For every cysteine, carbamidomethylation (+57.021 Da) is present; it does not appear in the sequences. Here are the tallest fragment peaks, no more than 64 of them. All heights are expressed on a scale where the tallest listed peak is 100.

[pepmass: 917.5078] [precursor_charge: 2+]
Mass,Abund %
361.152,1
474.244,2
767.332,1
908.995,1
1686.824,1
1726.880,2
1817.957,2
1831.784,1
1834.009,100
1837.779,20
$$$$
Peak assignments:
b7: 767.332
precursor-NH3^2+: 908.995
precursor: 1834.009
Best hit: HNELTGDNVGPLILK[+86.0368]K
Confidence in the match: less likely, 20%
Close rivals: HNELTGDNVGPLILKK[+86.0368] (less likely, 15%)
Precursor neutral mass: 1833.001 Da

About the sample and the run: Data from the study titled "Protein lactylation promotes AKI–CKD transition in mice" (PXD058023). Origin (species): Mus musculus. Protein cleavage by trypsin. The measurements were made on timsTOF Pro. Fragment m/z values are singly charged equivalents where a charge could be assigned, and as recorded otherwise.